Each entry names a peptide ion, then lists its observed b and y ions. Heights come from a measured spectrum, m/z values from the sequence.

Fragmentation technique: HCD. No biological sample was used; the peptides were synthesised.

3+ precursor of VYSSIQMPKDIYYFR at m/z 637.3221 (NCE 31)
Masse 175.119 Int. 33 = y1;
Masse 263.139 Int. 20 = b2;
Masse 551.290 Int. 21 = y8++;
Masse 575.284 Int. 4 = b10++;
Masse 616.810 Int. 9 = y9++;
Masse 648.314 Int. 16 = y4;
Masse 680.840 Int. 7 = y10++;
Masse 737.382 Int. 19 = y11++;
Masse 761.398 Int. 15 = y5;
Masse 780.898 Int. 23 = y12++;
Masse 824.414 Int. 100 = y13++;
Masse 876.425 Int. 15 = y6;
Masse 905.945 Int. 32 = y14++;
Masse 906.439 Int. 30 = b8;
Masse 1004.520 Int. 7 = y7;
Masse 1101.573 Int. 80 = y8;
Masse 1232.613 Int. 21 = y9;
Masse 1360.672 Int. 11 = y10

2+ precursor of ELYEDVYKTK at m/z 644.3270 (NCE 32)
Masse 147.113 Int. 22 = y1;
Masse 243.134 Int. 87 = b2;
Masse 248.160 Int. 54 = y2;
Masse 319.697 Int. 1 = y5++;
Masse 376.255 Int. 50 = y3;
Masse 377.211 Int. 2 = y6++;
Masse 406.197 Int. 11 = b3;
Masse 441.732 Int. 6 = y7++;
Masse 523.264 Int. 71 = y8++;
Masse 535.240 Int. 2 = b4;
Masse 539.319 Int. 67 = y4;
Masse 579.806 Int. 15 = y9++;
Masse 638.387 Int. 45 = y5;
Masse 650.267 Int. 4 = b5;
Masse 749.335 Int. 4 = b6;
Masse 753.414 Int. 93 = y6;
Masse 882.457 Int. 89 = y7;
Masse 912.399 Int. 1 = b7;
Masse 1040.494 Int. 1 = b8;
Masse 1045.520 Int. 100 = y8;
Masse 1141.541 Int. 2 = b9;
Masse 1158.604 Int. 3 = y9

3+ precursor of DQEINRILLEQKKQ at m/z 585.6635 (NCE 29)
Masse 147.076 Int. 16 = y1;
Masse 244.093 Int. 54 = b2;
Masse 266.166 Int. 2 = y4++;
Masse 275.171 Int. 16 = y2;
Masse 330.687 Int. 3 = y5++;
Masse 373.135 Int. 23 = b3;
Masse 378.685 Int. 25 = b6++;
Masse 387.229 Int. 10 = y6++;
Masse 403.266 Int. 8 = y3;
Masse 435.227 Int. 9 = b7++;
Masse 443.771 Int. 4 = y7++;
Masse 486.219 Int. 2 = b4;
Masse 491.769 Int. 7 = b8++;
Masse 531.325 Int. 11 = y4;
Masse 548.311 Int. 4 = b9++;
Masse 578.364 Int. 5 = y9++;
Masse 612.833 Int. 1 = b10++;
Masse 635.385 Int. 33 = y10++;
Masse 660.367 Int. 23 = y5;
Masse 691.928 Int. 50 = y11++;
Masse 756.449 Int. 100 = y12++;
Masse 773.452 Int. 30 = y6;
Masse 804.957 Int. 8 = b13++;
Masse 820.478 Int. 1 = y13++;
Masse 869.448 Int. 13 = b7;
Masse 886.536 Int. 6 = y7;
Masse 982.532 Int. 10 = b8;
Masse 1095.616 Int. 2 = b9;
Masse 1224.658 Int. 1 = b10

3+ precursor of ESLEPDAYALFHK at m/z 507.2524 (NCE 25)
Masse 147.113 Int. 1 = y1;
Masse 217.082 Int. 1 = b2;
Masse 272.666 Int. 1 = y4++;
Masse 284.172 Int. 1 = y2;
Masse 308.184 Int. 1 = y5++;
Masse 330.166 Int. 1 = b3;
Masse 389.716 Int. 1 = y6++;
Masse 425.235 Int. 1 = y7++;
Masse 431.240 Int. 3 = y3;
Masse 459.209 Int. 1 = b4;
Masse 482.748 Int. 2 = y8++;
Masse 531.274 Int. 100 = y9++;
Masse 544.324 Int. 3 = y4;
Masse 595.796 Int. 6 = y10++;
Masse 615.361 Int. 6 = y5;
Masse 652.338 Int. 2 = y11++;
Masse 671.288 Int. 1 = b6;
Masse 695.854 Int. 1 = y12++;
Masse 742.325 Int. 1 = b7;
Masse 778.425 Int. 3 = y6;
Masse 849.462 Int. 3 = y7;
Masse 905.389 Int. 1 = b8;
Masse 964.489 Int. 2 = y8;
Masse 976.426 Int. 1 = b9;
Masse 1061.542 Int. 2 = y9;
Masse 1190.584 Int. 1 = y10

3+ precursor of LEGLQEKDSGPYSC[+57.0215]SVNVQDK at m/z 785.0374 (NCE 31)
Masse 147.113 Int. 12 = y1;
Masse 243.134 Int. 100 = b2;
Masse 262.140 Int. 36 = y2;
Masse 300.155 Int. 77 = b3;
Masse 302.158 Int. 2 = y5++;
Masse 390.198 Int. 49 = y3;
Masse 413.239 Int. 12 = b4;
Masse 475.224 Int. 10 = y8++;
Masse 489.267 Int. 30 = y4;
Masse 518.740 Int. 5 = y9++;
Masse 529.262 Int. 3 = b10++;
Masse 541.298 Int. 10 = b5;
Masse 577.788 Int. 8 = b11++;
Masse 603.310 Int. 80 = y5;
Masse 648.798 Int. 28 = y11++;
Masse 659.320 Int. 6 = b12++;
Masse 670.341 Int. 9 = b6;
Masse 677.309 Int. 4 = y12++;
Masse 702.378 Int. 46 = y6;
Masse 702.836 Int. 9 = b13++;
Masse 778.338 Int. 1 = y14++;
Masse 789.410 Int. 98 = y7;
Masse 798.436 Int. 2 = b7;
Masse 842.386 Int. 22 = y15++;
Masse 906.907 Int. 20 = y16++;
Masse 913.463 Int. 12 = b8;
Masse 949.441 Int. 69 = y8;
Masse 970.936 Int. 21 = y17++;
Masse 982.457 Int. 7 = b18++;
Masse 1000.495 Int. 10 = b9;
Masse 1027.478 Int. 9 = y18++;
Masse 1036.473 Int. 93 = y9;
Masse 1055.989 Int. 71 = y19++;
Masse 1057.516 Int. 53 = b10;
Masse 1120.510 Int. 16 = y20++;
Masse 1199.536 Int. 20 = y10;
Masse 1296.589 Int. 11 = y11;
Masse 1317.632 Int. 6 = b12;
Masse 1353.610 Int. 7 = y12;
Masse 1404.664 Int. 3 = b13;
Masse 1440.642 Int. 7 = y13

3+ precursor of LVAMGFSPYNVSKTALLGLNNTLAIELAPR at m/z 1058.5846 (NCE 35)
Masse 175.119 Int. 30 = y1;
Masse 213.160 Int. 100 = b2;
Masse 272.172 Int. 37 = y2;
Masse 284.197 Int. 91 = b3;
Masse 343.209 Int. 28 = y3;
Masse 456.293 Int. 31 = y4;
Masse 585.336 Int. 47 = y5;
Masse 698.420 Int. 31 = y6;
Masse 769.457 Int. 65 = y7;
Masse 882.541 Int. 37 = y8;
Masse 983.588 Int. 39 = y9;
Masse 1097.631 Int. 62 = y10;
Masse 1211.674 Int. 53 = y11;
Masse 1234.697 Int. 14 = y23++;
Masse 1324.758 Int. 19 = y12;
Masse 1381.780 Int. 82 = y13;
Masse 1494.864 Int. 28 = y14;
Masse 1607.948 Int. 15 = y15;
Masse 1780.033 Int. 12 = y17

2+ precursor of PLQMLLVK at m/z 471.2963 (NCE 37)
Masse 147.113 Int. 77 = y1;
Masse 211.144 Int. 45 = b2;
Masse 246.181 Int. 57 = y2;
Masse 339.203 Int. 100 = b3;
Masse 359.265 Int. 42 = y3;
Masse 470.243 Int. 63 = b4;
Masse 472.349 Int. 29 = y4;
Masse 583.327 Int. 39 = b5;
Masse 603.390 Int. 32 = y5;
Masse 696.411 Int. 7 = b6;
Masse 731.448 Int. 41 = y6;
Masse 844.532 Int. 38 = y7

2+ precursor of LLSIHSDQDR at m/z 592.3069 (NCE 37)
Masse 175.119 Int. 49 = y1;
Masse 227.175 Int. 44 = b2;
Masse 290.146 Int. 12 = y2;
Masse 314.207 Int. 29 = b3;
Masse 379.165 Int. 89 = y6++;
Masse 418.204 Int. 52 = y3;
Masse 435.707 Int. 9 = y7++;
Masse 479.223 Int. 20 = y8++;
Masse 533.231 Int. 16 = y4;
Masse 535.765 Int. 13 = y9++;
Masse 564.350 Int. 2 = b5;
Masse 620.263 Int. 98 = y5;
Masse 651.382 Int. 1 = b6;
Masse 757.322 Int. 100 = y6;
Masse 766.409 Int. 1 = b7;
Masse 870.406 Int. 16 = y7;
Masse 957.438 Int. 67 = y8;
Masse 1070.522 Int. 6 = y9